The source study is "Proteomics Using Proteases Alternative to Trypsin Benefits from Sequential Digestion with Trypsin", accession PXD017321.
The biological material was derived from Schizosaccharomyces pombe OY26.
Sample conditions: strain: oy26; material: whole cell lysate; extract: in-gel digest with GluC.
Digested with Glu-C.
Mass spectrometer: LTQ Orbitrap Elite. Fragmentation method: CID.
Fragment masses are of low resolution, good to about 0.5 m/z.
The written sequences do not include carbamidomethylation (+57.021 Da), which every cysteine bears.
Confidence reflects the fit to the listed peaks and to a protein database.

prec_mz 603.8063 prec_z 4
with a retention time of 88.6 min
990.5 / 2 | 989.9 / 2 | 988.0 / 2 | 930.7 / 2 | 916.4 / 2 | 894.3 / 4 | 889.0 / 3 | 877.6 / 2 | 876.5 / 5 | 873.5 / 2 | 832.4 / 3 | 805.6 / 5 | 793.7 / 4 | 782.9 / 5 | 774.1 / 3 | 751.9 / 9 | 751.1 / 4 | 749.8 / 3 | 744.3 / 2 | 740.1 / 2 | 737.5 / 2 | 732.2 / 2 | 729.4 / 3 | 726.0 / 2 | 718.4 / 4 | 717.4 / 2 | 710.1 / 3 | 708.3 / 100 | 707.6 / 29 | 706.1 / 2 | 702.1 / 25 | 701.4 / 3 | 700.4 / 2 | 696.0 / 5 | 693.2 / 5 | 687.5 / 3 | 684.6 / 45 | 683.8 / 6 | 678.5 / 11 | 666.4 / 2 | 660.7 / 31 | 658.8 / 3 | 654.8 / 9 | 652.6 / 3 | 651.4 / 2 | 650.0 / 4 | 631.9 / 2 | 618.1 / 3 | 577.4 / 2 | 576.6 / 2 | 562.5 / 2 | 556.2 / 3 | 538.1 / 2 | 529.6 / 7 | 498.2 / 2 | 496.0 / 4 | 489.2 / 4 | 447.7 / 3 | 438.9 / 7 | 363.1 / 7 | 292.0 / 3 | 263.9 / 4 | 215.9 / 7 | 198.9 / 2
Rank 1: CMAASDNVIRLGFTPKFKDIE
How sure: 0.99
Modified residues: only the fixed ones
Molecular formula: C106H170N28O32S2
Error: -0.7 ppm
Explained intensity: 23%
Bond coverage: 7 of 20
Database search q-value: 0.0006
Protein: Mannose-6-phosphate isomerase (pmi40, O43014)
Species: Schizosaccharomyces pombe
Peak labels:
990.5 / 2 "?" | 989.9 / 2 "?" | 988.0 / 2 "?" | 930.7 / 2 "?" | 916.4 / 2 "?" | 894.3 / 4 "?" | 889.0 / 3 "y15++" | 877.6 / 2 "y7 iso1" | 876.5 / 5 "y7" | 873.5 / 2 "?" | 832.4 / 3 "?" | 805.6 / 5 "?" | 793.7 / 4 "?" | 782.9 / 5 "?" | 774.1 / 3 "?" | 751.9 / 9 "?" | 751.1 / 4 "?" | 749.8 / 3 "?" | 744.3 / 2 "?" | 740.1 / 2 "?" | 737.5 / 2 "?" | 732.2 / 2 "b7-H2O" | 729.4 / 3 "?" | 726.0 / 2 "y12++" | 718.4 / 4 "?" | 717.4 / 2 "?" | 710.1 / 3 "?" | 708.3 / 100 "?" | 707.6 / 29 "?" | 706.1 / 2 "?" | 702.1 / 25 "y19-H2O+++ or y19-NH3+++" | 701.4 / 3 "?" | 700.4 / 2 "?" | 696.0 / 5 "?" | 693.2 / 5 "?" | 687.5 / 3 "?" | 684.6 / 45 "?" | 683.8 / 6 "?" | 678.5 / 11 "y18-H2O+++ or y18-NH3+++" | 666.4 / 2 "?" | 660.7 / 31 "y17+++" | 658.8 / 3 "?" | 654.8 / 9 "y17-H2O+++ or y17-NH3+++" | 652.6 / 3 "?" | 651.4 / 2 "y5" | 650.0 / 4 "?" | 631.9 / 2 "?" | 618.1 / 3 "?" | 577.4 / 2 "?" | 576.6 / 2 "?" | 562.5 / 2 "?" | 556.2 / 3 "?" | 538.1 / 2 "?" | 529.6 / 7 "?" | 498.2 / 2 "?" | 496.0 / 4 "?" | 489.2 / 4 "?" | 447.7 / 3 "?" | 438.9 / 7 "?" | 363.1 / 7 "b3" | 292.0 / 3 "b2" | 263.9 / 4 "?" | 215.9 / 7 "?" | 198.9 / 2 "?"